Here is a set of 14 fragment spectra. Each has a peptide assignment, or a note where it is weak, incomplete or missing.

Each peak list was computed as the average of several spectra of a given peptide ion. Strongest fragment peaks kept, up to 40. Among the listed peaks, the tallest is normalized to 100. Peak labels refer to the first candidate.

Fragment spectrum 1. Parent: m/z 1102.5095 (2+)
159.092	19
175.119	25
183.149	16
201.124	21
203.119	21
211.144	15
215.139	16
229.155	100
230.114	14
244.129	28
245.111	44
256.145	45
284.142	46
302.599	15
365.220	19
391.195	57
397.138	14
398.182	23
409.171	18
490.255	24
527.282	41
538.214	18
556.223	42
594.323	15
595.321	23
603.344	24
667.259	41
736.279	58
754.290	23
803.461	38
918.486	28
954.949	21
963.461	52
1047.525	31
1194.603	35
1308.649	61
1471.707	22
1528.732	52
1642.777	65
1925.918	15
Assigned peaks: 175.119 -> y1 +R, 391.195 -> y3 +SE, 490.255 -> y4 +V, 603.344 -> y5 +L, 803.461 -> y7 +SI, 918.486 -> y8 +D, 1047.525 -> y9 +E, 1194.603 -> y10 +F, 1308.649 -> y11 +N, 1471.707 -> y12 +Y, 1528.732 -> y13 +G, 1642.777 -> y14 +N, 1925.918 -> y16 +PW, 963.461 -> y16²⁺, 954.949 -> y16-NH3²⁺, 201.124 -> internal SI, 256.145 -> internal PW-CO, 284.142 -> internal PW, 398.182 -> internal PWN, 159.092 -> immonium W
Proposed sequence: FMPWNGYNFEDSILVSER (prob. 0.99)
Theoretical neutral mass: 2203.0044 Da
Species: Escherichia coli

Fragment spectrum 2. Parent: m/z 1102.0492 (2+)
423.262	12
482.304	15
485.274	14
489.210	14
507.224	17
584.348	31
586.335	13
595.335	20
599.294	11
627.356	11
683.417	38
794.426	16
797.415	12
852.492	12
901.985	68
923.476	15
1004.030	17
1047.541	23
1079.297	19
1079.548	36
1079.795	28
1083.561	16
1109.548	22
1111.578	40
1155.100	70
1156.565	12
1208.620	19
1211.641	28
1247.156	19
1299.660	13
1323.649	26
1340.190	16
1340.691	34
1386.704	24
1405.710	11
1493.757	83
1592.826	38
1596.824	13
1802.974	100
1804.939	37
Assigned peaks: 485.274 -> b5, 584.348 -> b6 +V, 683.417 -> b7 +V, 1299.660 -> b13, 1386.704 -> b14 +S, 1596.824 -> b16 +PL
Proposed sequence: GDKLAVVSTANQDSPLMGEAIS (prob. 0.90)
Theoretical neutral mass: 2202.0838 Da
Species: Escherichia coli

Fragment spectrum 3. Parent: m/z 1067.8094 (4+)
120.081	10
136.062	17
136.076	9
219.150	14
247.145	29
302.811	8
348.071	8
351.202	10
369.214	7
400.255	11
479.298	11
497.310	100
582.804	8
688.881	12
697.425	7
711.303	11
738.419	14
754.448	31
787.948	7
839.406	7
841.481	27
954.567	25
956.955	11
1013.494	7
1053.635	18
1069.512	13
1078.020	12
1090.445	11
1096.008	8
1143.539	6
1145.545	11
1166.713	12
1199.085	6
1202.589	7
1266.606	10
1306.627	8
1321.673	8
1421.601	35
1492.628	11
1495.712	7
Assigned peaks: 400.255 -> y4, 497.310 -> y5 +P, 697.425 -> y7 +SL, 754.448 -> y8 +G, 841.481 -> y9 +S, 954.567 -> y10 +I, 1053.635 -> y11 +V, 1166.713 -> y12 +L, 247.145 -> b2 +FV, 1096.008 -> b19²⁺, 1145.545 -> b20²⁺ +V, 1266.606 -> b22²⁺ +LE, 369.214 -> y8-NH3²⁺, 219.150 -> a2, 351.202 -> internal PPGV, 120.081 -> immonium F
Proposed sequence: FVMPGAGLNEDEFRQLEEQVLEIESGAILVISGSLPPGVK (prob. 0.90)
Theoretical neutral mass: 4267.2086 Da

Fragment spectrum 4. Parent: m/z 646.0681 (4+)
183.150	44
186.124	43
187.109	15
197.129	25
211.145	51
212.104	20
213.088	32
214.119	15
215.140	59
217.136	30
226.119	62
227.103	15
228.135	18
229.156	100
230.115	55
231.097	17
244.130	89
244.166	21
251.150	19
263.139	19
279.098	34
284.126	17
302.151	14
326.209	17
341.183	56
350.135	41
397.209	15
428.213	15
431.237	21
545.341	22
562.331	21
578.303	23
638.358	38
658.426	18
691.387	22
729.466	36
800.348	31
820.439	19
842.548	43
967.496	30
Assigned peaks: 431.237 -> y3 +QQR, 578.303 -> y4 +F, 691.387 -> y5 +L, 820.439 -> y6 +E, 967.496 -> y7 +F, 800.348 -> b9
Proposed sequence: FGGHAMAAGLSLEEDKFELFQQR (prob. 0.90)
Theoretical neutral mass: 2580.2431 Da

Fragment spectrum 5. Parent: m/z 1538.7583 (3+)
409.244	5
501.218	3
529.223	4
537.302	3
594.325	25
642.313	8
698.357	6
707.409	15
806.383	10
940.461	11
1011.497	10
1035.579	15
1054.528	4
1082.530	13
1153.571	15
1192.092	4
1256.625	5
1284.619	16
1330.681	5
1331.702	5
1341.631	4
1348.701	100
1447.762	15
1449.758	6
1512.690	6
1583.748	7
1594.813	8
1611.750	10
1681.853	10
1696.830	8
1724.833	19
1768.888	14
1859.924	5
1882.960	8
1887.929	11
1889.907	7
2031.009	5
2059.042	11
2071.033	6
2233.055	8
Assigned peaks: 409.244 -> y3 +VYK, 537.302 -> y4 +Q, 594.325 -> y5 +G, 707.409 -> y6 +I, 1035.579 -> y9 +SQI, 1348.701 -> y12 +PTD, 1447.762 -> y13 +V, 1594.813 -> y14 +F, 1681.853 -> y15 +S, 1768.888 -> y16 +S, 1192.092 -> y22²⁺, 698.357 -> b7, 940.461 -> b9 +NQ, 1011.497 -> b10 +A, 1082.530 -> b11 +A, 1153.571 -> b12 +A, 1284.619 -> b13 +M, 1341.631 -> b14 +G, 1512.690 -> b16 +GN, 1611.750 -> b17 +V, 806.383 -> b17²⁺, 1724.833 -> b18 +I, 1887.929 -> b19 +Y, 1330.681 -> y12-H2O, 1331.702 -> y12-NH3, 2031.009 -> b41-NH3²⁺, 1054.528 -> a11, 1256.625 -> a13, 1583.748 -> a17, 1696.830 -> a18, 1859.924 -> a19, 529.223 -> internal PTDSQ, 642.313 -> internal PTDSQI
Proposed sequence: GAANDLRNQAAAMGGNVIYGISSPSQ[+0.9840]GMLSSFVPTDSQIIGQVYK (prob. 0.75); else GAANDLRNQAAAMGGN[+0.9840]VIYGISSPSQGMLSSFVPTDSQIIGQVYK (prob. 0.25)
These differ only in where the modification sits.
Species: Escherichia coli

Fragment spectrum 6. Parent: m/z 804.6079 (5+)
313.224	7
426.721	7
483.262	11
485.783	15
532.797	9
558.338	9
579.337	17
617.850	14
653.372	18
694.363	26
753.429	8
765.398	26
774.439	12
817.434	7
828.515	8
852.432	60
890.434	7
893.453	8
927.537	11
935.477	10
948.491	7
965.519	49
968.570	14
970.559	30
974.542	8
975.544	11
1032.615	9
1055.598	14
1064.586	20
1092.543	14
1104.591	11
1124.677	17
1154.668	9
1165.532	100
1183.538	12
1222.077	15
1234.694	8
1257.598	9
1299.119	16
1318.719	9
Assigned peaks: 579.337 -> y5, 694.363 -> y6 +N[+0.9840], 852.432 -> y8 +SA, 426.721 -> y8²⁺, 965.519 -> y9 +I, 483.262 -> y9²⁺, 1064.586 -> y10 +V, 532.797 -> y10²⁺, 1234.694 -> y12 +GL, 617.850 -> y12²⁺, 653.372 -> y13²⁺ +A, 753.429 -> y15²⁺ +TV, 765.398 -> b8, 893.453 -> b9 +Q, 1092.543 -> b11 +QA, 935.477 -> b18²⁺, 1165.532 -> b22²⁺, 1222.077 -> b23²⁺ +I, 1257.598 -> b24²⁺ +A, 948.491 -> y9-NH3, 1299.119 -> b25-H2O²⁺
Proposed sequence: GGTDLHALQQALDVEHLADDDDIATVAGLVISAN[+0.9840]GHIPR (prob. 0.90)
Theoretical neutral mass: 4018.0032 Da
Species: Escherichia coli

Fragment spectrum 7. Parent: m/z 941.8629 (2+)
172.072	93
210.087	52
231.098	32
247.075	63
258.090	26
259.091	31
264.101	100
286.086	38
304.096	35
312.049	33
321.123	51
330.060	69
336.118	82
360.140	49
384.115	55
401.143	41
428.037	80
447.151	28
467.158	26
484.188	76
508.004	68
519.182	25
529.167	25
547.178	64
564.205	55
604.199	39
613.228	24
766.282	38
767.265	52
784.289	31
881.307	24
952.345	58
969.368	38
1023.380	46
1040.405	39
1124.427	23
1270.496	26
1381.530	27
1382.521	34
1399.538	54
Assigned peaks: 264.101 -> y2 +NM, 321.123 -> y3 +G, 484.188 -> y4 +Y, 613.228 -> y5 +E, 401.143 -> b5, 564.205 -> b6 +Y, 784.289 -> b8 +GY, 969.368 -> b10 +NA, 1040.405 -> b11 +A, 1270.496 -> b13 +TE, 1399.538 -> b14 +E, 247.075 -> y2-NH3, 304.096 -> y3-NH3, 467.158 -> y4-NH3, 384.115 -> b5-NH3, 547.178 -> b6-NH3, 604.199 -> b7-NH3, 766.282 -> b8-H2O, 767.265 -> b8-NH3, 881.307 -> b9-NH3, 952.345 -> b10-NH3, 1023.380 -> b11-NH3, 1124.427 -> b12-NH3, 1381.530 -> b14-H2O, 1382.521 -> b14-NH3, 172.072 -> internal GN, 231.098 -> internal TE, 259.091 -> internal EE, 360.140 -> internal TEE
Proposed sequence: GGDGNYGYNAATEEYGNM (prob. 0.99)
Theoretical neutral mass: 1881.7112 Da
Species: Escherichia coli

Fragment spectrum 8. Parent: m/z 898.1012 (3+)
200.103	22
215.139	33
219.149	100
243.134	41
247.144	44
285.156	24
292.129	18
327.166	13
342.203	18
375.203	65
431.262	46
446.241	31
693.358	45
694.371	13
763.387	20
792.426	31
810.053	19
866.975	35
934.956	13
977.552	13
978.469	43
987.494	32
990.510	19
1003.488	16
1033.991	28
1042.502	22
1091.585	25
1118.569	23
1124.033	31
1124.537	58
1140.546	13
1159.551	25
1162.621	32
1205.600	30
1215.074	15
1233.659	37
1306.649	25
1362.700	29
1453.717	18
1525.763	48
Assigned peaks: 431.262 -> y5, 1091.585 -> y11, 1162.621 -> y12 +A, 1233.659 -> y13 +A, 1362.700 -> y14 +E, 1525.763 -> y15 +Y, 763.387 -> y15²⁺, 934.956 -> y18²⁺ +DEV, 978.469 -> y19²⁺ +S, 1042.502 -> y20²⁺ +Q, 1124.033 -> y21²⁺ +Y, 1159.551 -> y22²⁺ +A, 247.144 -> b2 +FV, 375.203 -> b3 +Q, 446.241 -> b4 +A, 1033.991 -> y20-NH3²⁺, 1215.074 -> y23-NH3²⁺, 219.149 -> a2, 200.103 -> internal QA, 285.156 -> internal GGAV, 292.129 -> internal YQ, 1124.537 -> y21²⁺ M+1
Proposed sequence: FVQAYQSDEVYEAANKVFN[+0.9840]GGAVKG (prob. 0.95); else FVQAYQSDEVYEAAN[+0.9840]KVFNGGAVKG (prob. 0.05)
These differ only in where the modification sits.
Theoretical neutral mass: 2691.2817 Da
Species: Escherichia coli

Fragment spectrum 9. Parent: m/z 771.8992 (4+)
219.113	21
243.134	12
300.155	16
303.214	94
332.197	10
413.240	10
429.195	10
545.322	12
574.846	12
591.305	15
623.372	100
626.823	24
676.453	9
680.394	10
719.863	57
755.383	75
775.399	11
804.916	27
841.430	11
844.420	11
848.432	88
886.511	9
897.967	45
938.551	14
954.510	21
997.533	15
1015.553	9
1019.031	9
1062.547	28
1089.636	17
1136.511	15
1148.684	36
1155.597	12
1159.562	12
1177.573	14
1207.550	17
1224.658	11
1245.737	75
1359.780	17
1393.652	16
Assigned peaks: 303.214 -> y2 +KR, 591.305 -> y11²⁺, 626.823 -> y12²⁺ +A, 719.863 -> y13²⁺ +W, 755.383 -> y14²⁺ +A, 804.916 -> y15²⁺ +V, 848.432 -> y16²⁺ +S, 897.967 -> y17²⁺ +V, 954.510 -> y18²⁺ +L, 1019.031 -> y19²⁺ +E, 1062.547 -> y20²⁺ +S, 1155.597 -> y22²⁺ +SV, 219.113 -> b2 +FA, 332.197 -> b3 +I, 775.399 -> b8, 1177.573 -> b12, 844.420 -> b9-H2O, 1159.562 -> b12-H2O, 243.134 -> internal EL, 300.155 -> internal IAD
Proposed sequence: FAIADSGLSVSELVSVAWASASTFRGGDKR (prob. 0.90)
Theoretical neutral mass: 3083.5676 Da
Species: Escherichia coli

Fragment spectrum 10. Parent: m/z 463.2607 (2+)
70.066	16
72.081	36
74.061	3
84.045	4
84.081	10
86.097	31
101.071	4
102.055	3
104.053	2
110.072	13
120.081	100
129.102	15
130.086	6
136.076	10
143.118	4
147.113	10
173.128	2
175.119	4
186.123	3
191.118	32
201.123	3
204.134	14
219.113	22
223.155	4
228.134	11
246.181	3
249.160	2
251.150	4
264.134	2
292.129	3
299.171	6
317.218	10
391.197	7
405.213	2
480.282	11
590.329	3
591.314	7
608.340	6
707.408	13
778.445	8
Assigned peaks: 147.113 -> y1 +K, 204.134 -> y2 +G, 317.218 -> y3 +L, 480.282 -> y4 +Y, 608.340 -> y5 +Q, 707.408 -> y6 +V, 778.445 -> y7 +A, 219.113 -> b2 +FA, 129.102 -> y1-H2O, 130.086 -> y1-NH3, 186.123 -> y2-H2O, 191.118 -> a2, 228.134 -> internal VQ, 264.134 -> internal QY-CO, 292.129 -> internal QY, 299.171 -> internal AVQ, 391.197 -> internal VQY, 405.213 -> internal QYL, 72.081 -> immonium V, 84.045 -> immonium Q-NH3, 84.081 -> immonium K-NH3, 86.097 -> immonium L/I, 101.071 -> immonium Q, 120.081 -> immonium F, 136.076 -> immonium Y
Proposed sequence: FAVQYLGK (prob. 0.99)
Theoretical neutral mass: 924.5069 Da
Species: Escherichia coli

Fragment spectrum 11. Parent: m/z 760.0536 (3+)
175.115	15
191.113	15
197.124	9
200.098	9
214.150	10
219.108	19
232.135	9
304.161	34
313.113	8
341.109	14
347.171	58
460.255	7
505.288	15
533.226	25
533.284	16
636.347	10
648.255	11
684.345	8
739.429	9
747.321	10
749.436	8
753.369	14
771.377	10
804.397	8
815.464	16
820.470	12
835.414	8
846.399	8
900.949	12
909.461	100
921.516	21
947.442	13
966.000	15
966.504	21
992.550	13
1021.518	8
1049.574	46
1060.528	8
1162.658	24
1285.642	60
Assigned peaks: 175.115 -> y1 +R, 304.161 -> y2 +E, 533.226 -> y5 +GGD, 648.255 -> y6 +D, 747.321 -> y7 +V, 846.399 -> y8 +V, 947.442 -> y9 +T, 1060.528 -> y10 +I, 1285.642 -> y12 +PQ, 966.504 -> y18²⁺, 219.108 -> b2 +FA, 347.171 -> b3 +Q, 460.255 -> b4 +L, 900.949 -> y17-H2O²⁺, 1021.518 -> y19-H2O²⁺, 191.113 -> a2, 200.098 -> internal AQ
Proposed sequence: FAQLPLAN[+0.9840]HPQITVVDGGDER (prob. 0.99)
Theoretical neutral mass: 2277.1390 Da
Species: Escherichia coli

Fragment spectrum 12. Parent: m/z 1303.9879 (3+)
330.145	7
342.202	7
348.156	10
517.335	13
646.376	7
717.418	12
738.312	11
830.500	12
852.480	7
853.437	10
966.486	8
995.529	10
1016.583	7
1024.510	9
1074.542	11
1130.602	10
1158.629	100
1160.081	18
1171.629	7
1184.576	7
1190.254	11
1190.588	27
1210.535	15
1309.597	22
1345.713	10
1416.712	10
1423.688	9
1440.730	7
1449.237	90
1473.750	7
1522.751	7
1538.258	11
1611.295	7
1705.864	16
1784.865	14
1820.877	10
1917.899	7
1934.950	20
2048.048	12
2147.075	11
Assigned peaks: 517.335 -> y4, 646.376 -> y5 +E, 717.418 -> y6 +A, 830.500 -> y7 +L, 1016.583 -> y9 +SV, 1345.713 -> y12 +NTN, 1705.864 -> y16, 853.437 -> y16²⁺, 1820.877 -> y17 +D, 1934.950 -> y18 +N, 2048.048 -> y19 +I, 1024.510 -> y19²⁺, 2147.075 -> y20 +V, 1473.750 -> y27²⁺, 1611.295 -> y29²⁺ +FQ, 1784.865 -> y32²⁺ +PSY, 1190.254 -> y32³⁺, 342.202 -> b3 +EVI, 1309.597 -> b11, 1917.899 -> y18-NH3, 1171.629 -> y22-NH3²⁺, 330.145 -> internal NTN, 348.156 -> internal PSY, 738.312 -> internal PSYFQD, 1190.588 -> y32³⁺ M+1
Proposed sequence: EVIPSYFQDETLEVIVINDGSTDNTNSVLAELKEK (prob. 0.90)
Theoretical neutral mass: 3908.9419 Da

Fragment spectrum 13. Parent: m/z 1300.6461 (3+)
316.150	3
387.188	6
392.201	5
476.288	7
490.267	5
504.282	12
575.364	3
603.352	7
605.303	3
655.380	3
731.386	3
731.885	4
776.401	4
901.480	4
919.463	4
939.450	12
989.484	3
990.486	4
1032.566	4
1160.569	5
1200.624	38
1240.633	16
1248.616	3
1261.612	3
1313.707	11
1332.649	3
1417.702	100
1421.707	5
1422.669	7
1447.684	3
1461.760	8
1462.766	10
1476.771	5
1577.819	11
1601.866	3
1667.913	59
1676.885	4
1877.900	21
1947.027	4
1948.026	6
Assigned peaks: 1160.569 -> y10, 1261.612 -> y11 +T, 1332.649 -> y12 +A, 1447.684 -> y13 +D, 1877.900 -> y17, 939.450 -> y17²⁺, 1240.633 -> y22²⁺
Proposed sequence: GHLTHGSPVN[+0.9840]FSGKLYNIVPYGIDATGHIDYADLEK (prob. 0.50); else GHLTHGSPVNFSGKLYN[+0.9840]IVPYGIDATGHIDYADLEK (prob. 0.10); else something unlisted (prob. 0.40)
These differ only in where the modification sits.

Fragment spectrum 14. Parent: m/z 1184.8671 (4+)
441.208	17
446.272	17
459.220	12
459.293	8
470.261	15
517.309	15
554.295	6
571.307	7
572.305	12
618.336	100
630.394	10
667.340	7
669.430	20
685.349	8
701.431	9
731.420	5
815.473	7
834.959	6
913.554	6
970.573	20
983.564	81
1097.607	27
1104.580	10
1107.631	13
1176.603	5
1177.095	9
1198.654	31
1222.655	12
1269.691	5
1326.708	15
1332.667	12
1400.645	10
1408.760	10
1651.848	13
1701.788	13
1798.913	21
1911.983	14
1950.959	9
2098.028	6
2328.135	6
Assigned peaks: 446.272 -> y4, 517.309 -> y5 +A, 630.394 -> y6 +L, 701.431 -> y7 +A, 815.473 -> y8 +N, 983.564 -> y10 +PA, 1097.607 -> y11 +N, 1198.654 -> y12 +T, 1269.691 -> y13 +A, 1326.708 -> y14 +G
Proposed sequence: FDGLVEFMTSGPIVVSVLEGEN[+0.9840]AVQRHRDLLGATNPANALAGTLR (prob. 0.60); else something unlisted (prob. 0.40)

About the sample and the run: In terms of species, the sample is from Escherichia coli. These are HCD spectra.